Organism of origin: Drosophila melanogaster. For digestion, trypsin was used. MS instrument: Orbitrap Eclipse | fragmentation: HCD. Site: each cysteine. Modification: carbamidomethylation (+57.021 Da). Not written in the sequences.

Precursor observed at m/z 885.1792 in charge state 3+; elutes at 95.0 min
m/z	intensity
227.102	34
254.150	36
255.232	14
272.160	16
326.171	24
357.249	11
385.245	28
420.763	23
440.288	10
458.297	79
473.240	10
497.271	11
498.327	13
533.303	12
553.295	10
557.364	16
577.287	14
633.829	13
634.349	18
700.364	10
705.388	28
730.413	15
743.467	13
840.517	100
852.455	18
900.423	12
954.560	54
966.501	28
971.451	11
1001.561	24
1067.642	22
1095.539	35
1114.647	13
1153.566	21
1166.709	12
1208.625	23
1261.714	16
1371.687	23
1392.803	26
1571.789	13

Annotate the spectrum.
y4 (458.297) | y5 +V (557.364) | y7 +SV (743.467) | y8 +P (840.517) | y8(2+) (420.763) | y9 +N (954.560) | y10 +I (1067.642) | y11 +V (1166.709) | y13 +PE (1392.803) | b3 +GTL (272.160) | b4 +I (385.245) | b5 +I (498.327) | b9 (1001.561) | b10 +I (1114.647) | b11 +F (1261.714) | y4-H2O (440.288) | b3-H2O (254.150) | a4 (357.249) | int. PE (227.102) | int. PEV (326.171) | int. FPEV (473.240) | int. PEVIN (553.295)

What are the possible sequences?
GTLIIQFEVIFPEVINPSVVPTLK
Posterior probability: 99%
Probably mixed in: VVAGGGCVEAALSIYLENFATSLASR, charge 3, m/z 885.79; its peaks: y5 (533.303) | y6 (634.349) | y7 (705.388) | y8 (852.455) | b10 (900.423) | y9 (966.501) | y10 (1095.539) | y11 (1208.625) | y12 (1371.687)